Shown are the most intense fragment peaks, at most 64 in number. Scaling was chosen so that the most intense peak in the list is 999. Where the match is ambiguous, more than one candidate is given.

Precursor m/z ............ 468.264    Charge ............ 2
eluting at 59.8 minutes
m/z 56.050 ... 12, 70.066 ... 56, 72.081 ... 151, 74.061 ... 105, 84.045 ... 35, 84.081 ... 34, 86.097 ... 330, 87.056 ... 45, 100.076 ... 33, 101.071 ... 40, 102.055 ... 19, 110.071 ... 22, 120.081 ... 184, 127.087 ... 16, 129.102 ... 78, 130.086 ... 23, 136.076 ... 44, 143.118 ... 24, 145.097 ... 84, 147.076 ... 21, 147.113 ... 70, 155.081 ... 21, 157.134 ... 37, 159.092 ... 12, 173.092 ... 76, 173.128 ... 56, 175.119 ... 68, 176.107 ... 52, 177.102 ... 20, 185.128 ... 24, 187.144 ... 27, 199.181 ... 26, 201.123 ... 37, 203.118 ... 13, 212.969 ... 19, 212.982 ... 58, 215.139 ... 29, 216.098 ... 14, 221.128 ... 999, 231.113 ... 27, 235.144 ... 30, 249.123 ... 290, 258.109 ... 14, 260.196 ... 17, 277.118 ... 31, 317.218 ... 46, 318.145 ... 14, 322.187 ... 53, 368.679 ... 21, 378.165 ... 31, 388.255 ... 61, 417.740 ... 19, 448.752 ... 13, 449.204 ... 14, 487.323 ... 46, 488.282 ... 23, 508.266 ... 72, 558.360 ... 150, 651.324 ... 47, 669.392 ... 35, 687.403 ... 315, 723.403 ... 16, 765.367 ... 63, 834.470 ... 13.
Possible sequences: {"TFEAVAGLK": "almost certain, 99%"}
Chemical formula: C43H70N10O13
Monoisotopic mass: 934.5124 Da
Bond coverage: 8 of 8
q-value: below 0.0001
Protein's organism: Cryptococcus neoformans
Residues whose order the peaks leave open: none
Ion assignments:
* 147.11 = y1
* 260.20 = y2
* 317.22 = y3
* 388.26 = y4
* 487.32 = y5
* 558.36 = y6
* 687.40 = y7
* 834.47 = y8
* 417.74 = y8(2+)
* 249.12 = b2
* 378.17 = b3
* 449.20 = b4
* 129.10 = y1-H2O
* 130.09 = y1-NH3
* 669.39 = y7-H2O
* 231.11 = b2-H2O
* 74.06 = a1
* 221.13 = a2
* 277.12 = internal-FE
* 72.08 = V immonium
* 84.05 = E-H2O immonium
* 84.08 = K-NH3 immonium
* 86.10 = L/I immonium
* 102.06 = E immonium
* 120.08 = F immonium

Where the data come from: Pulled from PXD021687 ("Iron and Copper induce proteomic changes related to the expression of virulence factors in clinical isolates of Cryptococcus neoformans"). The sample was sourced from Cryptococcus neoformans VNI. Experimental condition: strain: clinical isolate 2807 (VNI); material: cytoplasmic protein extract of yeast cells; medium: minimal medium. The proteins underwent trypsin digestion. Instrument | Q Exactive HF.